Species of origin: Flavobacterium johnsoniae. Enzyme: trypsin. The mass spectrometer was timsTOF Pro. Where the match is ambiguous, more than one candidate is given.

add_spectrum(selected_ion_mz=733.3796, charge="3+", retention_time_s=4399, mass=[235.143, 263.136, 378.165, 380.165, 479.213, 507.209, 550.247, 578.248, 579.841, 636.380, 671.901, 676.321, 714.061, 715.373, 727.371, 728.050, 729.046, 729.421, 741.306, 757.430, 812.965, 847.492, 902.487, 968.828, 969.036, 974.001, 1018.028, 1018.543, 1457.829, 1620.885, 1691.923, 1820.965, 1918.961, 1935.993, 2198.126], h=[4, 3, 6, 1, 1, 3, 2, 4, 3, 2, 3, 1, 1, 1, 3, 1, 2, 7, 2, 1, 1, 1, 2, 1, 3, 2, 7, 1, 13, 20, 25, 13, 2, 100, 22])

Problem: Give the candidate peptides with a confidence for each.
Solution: YVDEAYDAIFVRPVNALSR (very strong)

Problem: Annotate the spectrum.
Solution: 235.14 -> a2+; 263.14 -> b2+; 378.17 -> b3+; 479.21 -> a4+; 507.21 -> b4+; 550.25 -> a5+; 578.25 -> b5+; 579.84 -> y10++; 636.38 -> y11++; 671.90 -> y12++; 727.37 -> p-H2O+++; 729.42 -> y13++; 741.31 -> b6+; 1018.03 -> y18++; 1457.83 -> y13+; 1620.89 -> y14+; 1691.92 -> y15+; 1820.97 -> y16+; 1918.96 -> b17-H2O+; 1935.99 -> y17+; 2198.13 -> p+

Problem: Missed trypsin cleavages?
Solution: The peptide contains none.

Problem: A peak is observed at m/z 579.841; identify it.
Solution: m/z 579.841 corresponds to y10++, i.e. the last 10 residues (FVRPVNALSR), charge 2+.

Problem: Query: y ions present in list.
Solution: y10, y11, y12, y13, y14, y15, y16, y17 and y18.

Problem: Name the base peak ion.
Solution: The signal at m/z 1935.993 corresponds to y17+, namely the last 17 residues (DEAYDAIFVRPVNALSR), charge 1+.